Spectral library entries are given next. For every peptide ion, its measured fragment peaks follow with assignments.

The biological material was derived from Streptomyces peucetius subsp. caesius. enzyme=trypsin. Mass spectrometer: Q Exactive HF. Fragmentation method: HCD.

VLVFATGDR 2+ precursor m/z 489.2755
70.066	81	?
72.081	641	immonium V
72.086	33	?
74.033	27	?
75.056	27	?
84.045	27	?
84.082	78	?
85.040	19	?
86.097	692	immonium L/I
100.567	16	?
101.072	19	?
102.056	31	?
112.087	21	immonium R-17
120.081	199	immonium F
129.102	77	?
130.087	24	?
133.085	17	?
136.076	42	?
143.118	147	?
147.113	46	?
157.133	130	?
157.169	21	?
158.093	33	y1-17
173.092	25	int AT
173.129	21	?
175.119	287	y1
175.758	16	?
185.128	23	?
185.165	949	a2
185.180	20	?
199.144	15	?
199.181	44	?
213.160	999	b2
219.113	39	int FA
219.149	146	int VF-28
224.228	29	?
224.255	55	?
236.399	18	?
237.124	77	?
245.078	22	?
247.144	82	int VF
258.146	18	?
265.118	32	?
267.208	42	?
275.847	19	?
301.492	30	?
301.526	30	?
310.334	16	?
312.227	79	b3
330.139	31	y3-17
347.166	62	y3
431.192	37	y4-17
448.215	173	y4
515.555	19	?
519.252	407	y5
577.274	19	?
649.298	27	y6-17
666.320	659	y6
704.772	17	?
747.375	20	y7-18
765.390	470	y7
809.434	24	?
878.470	39	y8
Reliability: almost certain

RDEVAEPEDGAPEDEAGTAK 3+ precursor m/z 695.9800
147.113	77	y1
165.609	51	?
173.055	48	int DG
199.108	198	int EP-28
224.621	140	?
227.102	315	int EP
272.133	59	b2
301.515	79	?
311.134	48	?
342.130	387	int PED
376.219	71	y4
399.150	180	int PEDG
401.178	64	b3
440.176	73	?
442.196	43	?
447.256	124	y5
459.214	521	y9^2
465.643	49	?
470.189	57	int PEDGA
471.174	83	int EPED
500.245	167	b4
506.837	41	?
511.218	57	?
571.283	242	b5
576.297	78	y6
596.288	40	?
670.346	123	?
672.325	170	?
691.325	214	y7
700.326	999	b6
721.351	95	?
820.361	164	y8
899.411	96	y9-18
917.422	832	y9
927.411	57	?
1041.441	131	b9
1045.456	60	?
1098.466	206	b10
1141.495	158	?
1160.493	68	y12
1169.518	209	b11
1170.502	65	?
Reliability: almost certain

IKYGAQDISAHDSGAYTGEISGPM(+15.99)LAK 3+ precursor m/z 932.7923
197.165	175	?
201.124	186	y2-17
218.150	182	y2
224.624	200	?
242.187	999	b2
245.096	119	int PM(+15.99)
253.093	199	int HD
254.151	130	?
320.161	545	?
331.234	174	y3
377.182	214	?
387.240	134	b3-18
405.250	548	b3
411.160	113	int SAHD
448.220	152	?
453.767	396	?
469.244	103	?
486.238	114	?
502.232	173	?
511.324	289	y5-64
535.215	215	?
568.348	409	y6-64
575.324	306	y5
593.777	141	?
632.347	537	y6
650.317	142	b12^2
650.825	161	?
655.379	646	y7-64
693.833	104	b13^2
701.824	133	?
713.839	127	b14-17^2
714.390	111	?
718.332	115	?
719.375	810	y7
722.346	238	b14^2
743.861	188	?
757.863	334	b15^2
768.468	279	?
776.398	245	b7
789.325	108	?
825.400	168	?
832.463	480	y8
832.947	108	?
833.449	159	?
839.394	283	b16^2
875.405	143	y17^2
876.416	167	?
880.915	144	b17-18^2
881.430	108	?
889.484	102	b8
890.420	157	?
895.404	182	?
897.495	134	?
915.443	141	?
918.427	110	b18^2
934.478	282	?
943.432	159	?
954.534	511	?
961.490	212	y9
968.952	111	?
982.957	303	b19^2
1004.465	175	?
1011.498	108	?
1018.524	657	y10
1039.474	114	?
1047.539	146	b10
1055.578	565	y11-64
1058.447	297	?
1068.513	115	y21^2
1110.486	129	?
1119.570	705	y11
1121.552	109	?
1145.485	168	?
1164.549	184	?
1196.554	153	y24^2
1218.638	390	y12-64
1246.093	399	y25-64^2
1255.565	173	?
1273.543	323	?
1278.092	375	y25^2
1282.639	421	y12
1284.632	114	?
1289.666	120	y13-64
1346.686	195	?
1347.673	139	?
1353.660	148	y13
1410.688	193	y14
1420.664	169	?
1433.735	265	y15-64
1434.711	211	?
1435.673	202	?
1436.630	196	?
1497.726	300	y15
1548.746	215	y16-64
1612.758	260	y16
1685.809	112	y17-64
1723.712	114	?
1749.841	102	y17
1836.802	134	?
1843.864	130	?
Reliability: almost certain